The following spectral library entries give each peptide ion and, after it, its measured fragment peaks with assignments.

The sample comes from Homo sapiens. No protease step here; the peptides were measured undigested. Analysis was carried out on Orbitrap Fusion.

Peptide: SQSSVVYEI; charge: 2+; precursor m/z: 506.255
101.071	5	imm(Q)
102.055	27	imm(E)
105.066	12	?
119.049	2	?
129.066	5	?
132.102	51	y1
136.076	100	imm(Y)
147.044	3	?
159.113	3	internal-SV-CO
171.149	2	internal-VV-CO
181.061	9	?
187.108	7	internal-SV
197.129	44	?
198.088	5	b2-H2O
199.072	7	b2-NH3
199.145	3	internal-VV
202.087	3	?
216.098	45	b2
225.124	4	?
235.145	13	internal-VY-CO
238.119	3	?
243.134	59	y2-H2O
256.130	30	internal-SSV-H2O
261.145	5	y2
263.139	10	internal-VY
265.119	33	internal-YE-CO
267.109	3	?
268.093	5	?
268.166	5	internal-SVV-H2O
270.145	6	?
274.140	17	internal-SSV
276.087	4	?
285.120	13	b3-H2O
286.104	4	b3-NH3
286.177	4	internal-SVV
293.114	38	internal-YE
297.156	4	?
303.130	17	b3
313.116	2	?
315.167	4	?
319.104	3	?
327.130	3	?
336.131	2	?
337.115	5	?
337.188	3	?
339.167	3	?
343.162	4	?
345.214	4	?
354.141	21	?
355.125	5	?
355.198	8	?
357.177	5	?
366.178	3	?
367.162	6	?
372.151	21	b4-H2O
373.209	11	internal-SSVV
379.161	3	?
384.188	7	?
385.173	6	?
390.161	6	b4
392.182	6	internal-VYE
402.199	4	internal-QSSV
406.198	3	y3-H2O
408.188	3	?
418.173	3	?
419.193	3	?
424.212	4	y3
426.199	8	?
431.229	2	?
435.200	3	?
436.184	9	?
442.230	2	?
443.225	9	?
444.209	5	?
453.210	26	?
454.194	9	?
461.236	7	a5
471.221	38	b5-H2O
472.206	2	b5-NH3
483.257	3	?
484.241	3	?
489.231	15	b5
490.194	4	?
518.261	3	?
525.267	5	?
535.253	3	?
542.294	3	?
543.279	2	?
552.279	12	?
553.264	4	?
560.308	3	a6
570.289	16	b6-H2O
571.270	3	b6-NH3
588.301	8	b6
589.262	3	?
607.272	2	?
616.273	3	?
634.283	5	?
715.343	2	?
733.353	3	b7-H2O
Match probability: 99%

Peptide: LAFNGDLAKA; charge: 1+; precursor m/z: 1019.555
140.021	7	?
146.538	10	?
146.545	18	?
146.561	27	?
146.568	20	?
157.134	17	a2
172.072	20	?
173.445	47	?
185.129	15	b2
195.078	7	?
200.140	26	y2-H2O
201.124	13	?
218.151	48	y2
218.816	7	?
232.091	7	?
253.191	9	?
262.120	19	?
284.587	8	?
286.140	19	internal-GDL
287.099	65	internal-NGD
287.177	15	?
288.136	10	?
289.189	15	y3
289.765	8	?
316.594	13	?
316.650	11	?
345.155	10	?
367.199	17	?
383.156	14	?
401.222	10	?
402.274	50	y4
417.142	71	?
421.546	15	?
421.582	17	?
434.168	100	internal-FNGD
436.184	33	?
442.175	14	?
446.242	12	b4
453.209	12	?
454.196	56	?
471.221	36	?
486.236	17	b5-NH3
488.178	29	?
502.232	17	?
505.206	29	?
525.230	11	?
530.225	15	?
555.259	28	?
556.240	14	?
567.276	11	?
573.270	25	?
574.323	34	y6
583.253	27	?
588.879	11	?
600.282	39	b6-H2O
601.262	99	b6-NH3
618.288	81	b6
644.302	15	?
672.300	23	?
686.353	35	?
688.366	22	y7
731.378	16	b7
733.380	13	?
803.238	13	?
835.435	39	y8
879.490	17	?
879.610	18	?
893.957	16	?
903.270	14	?
Match probability: 99%

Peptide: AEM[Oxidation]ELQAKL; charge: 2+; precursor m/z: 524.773
101.071	9	imm(Q)
101.401	3	?
102.055	15	imm(E)
105.463	3	?
107.494	2	?
110.072	4	?
112.218	2	?
129.103	100	?
132.102	6	y1
136.076	5	?
144.481	3	?
146.039	3	?
147.114	4	?
155.082	12	?
168.192	3	?
173.093	58	a2
173.129	6	?
173.436	14	?
173.446	73	?
200.104	5	?
200.141	22	?
201.088	34	b2
202.108	9	?
213.088	5	?
218.151	4	?
240.136	10	?
242.152	7	?
249.090	7	?
253.895	4	?
259.076	8	?
260.199	26	y2
277.087	23	?
317.671	6	?
317.696	6	?
331.236	22	y3
348.122	16	b3
353.182	6	?
388.118	5	?
390.171	14	internal-M[Oxidation]EL
414.211	21	?
422.909	8	?
422.987	6	?
441.285	13	y4-H2O
459.294	9	y4
492.775	7	prec-CH4SO²⁺
572.380	21	y5
589.270	11	?
662.197	9	?
675.297	8	?
689.339	12	?
701.424	24	y6
728.563	6	?
767.002	6	?
776.480	16	?
784.461	34	y7-CH4SO
848.463	33	y7
882.301	11	?
882.446	8	?
Match probability: 99%

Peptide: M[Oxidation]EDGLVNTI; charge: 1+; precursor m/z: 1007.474
155.805	3	?
156.840	3	?
163.444	3	?
168.991	4	?
172.508	3	?
173.440	68	?
177.260	3	?
211.323	4	?
216.098	7	?
233.150	7	y2
239.273	4	?
258.145	4	?
259.075	6	?
270.180	4	internal-GLV
277.085	36	b2
284.159	4	?
286.140	26	internal-DGL
309.744	4	?
315.168	7	internal-VNT
315.210	9	?
315.233	8	?
315.279	8	?
315.297	7	?
317.153	7	?
329.183	6	y3-H2O
330.166	7	?
335.394	5	?
345.147	8	?
347.442	6	?
351.166	6	?
357.103	8	?
369.177	8	?
374.103	9	?
385.136	22	b4-CH4SO
385.207	5	internal-DGLV
387.188	6	?
392.113	24	b3
397.173	10	?
419.617	7	?
419.665	7	?
419.741	5	?
419.768	4	?
428.251	5	y4-H2O
431.123	18	b4-H2O
433.175	6	?
449.135	80	b4
460.174	6	?
470.226	21	?
496.241	6	?
498.220	26	b5-CH4SO
503.181	7	?
516.212	25	?
534.223	100	a5
544.208	21	b5-H2O
562.219	49	b5
597.286	29	b6-CH4SO
775.326	6	b7
799.170	6	?
875.618	11	?
875.734	10	?
Match probability: 99%

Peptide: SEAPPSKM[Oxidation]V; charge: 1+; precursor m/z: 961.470
169.097	3	?
173.437	1	?
173.447	4	?
185.093	2	?
189.087	1	a2
195.113	2	?
212.140	3	?
216.135	2	?
217.082	6	b2
254.150	1	?
264.135	1	internal-PPS-H2O
265.122	3	y2
270.109	3	?
282.145	7	internal-PPS
288.120	8	b3
299.173	1	?
313.188	11	internal-PSK
326.135	5	?
329.219	4	y3-CH4SO
353.182	3	internal-APPS
385.172	4	b4
393.218	5	y3
410.241	54	internal-PPSK
475.268	4	?
480.251	1	y4
481.278	7	?
482.226	2	b5
493.277	3	?
511.288	3	?
513.305	8	y5-CH4SO
538.335	1	?
539.266	2	?
551.248	1	b6-H2O
557.277	1	internal-PPSKM[Oxidation]
569.259	2	b6
575.286	4	?
577.302	12	y5
583.334	1	?
592.347	3	?
610.357	100	y6-CH4SO
656.345	7	y6-H2O
663.383	1	?
674.356	86	y6
681.395	9	y7-CH4SO
697.352	3	b7
727.382	2	y7-H2O
745.393	11	y7
752.395	1	?
762.377	2	?
780.389	7	b8-CH4SO
798.401	1	?
825.445	3	?
844.392	3	b8
879.457	4	?
897.469	29	prec-CH4SO
943.457	1	prec-H2O
946.432	1	?
Match probability: 99%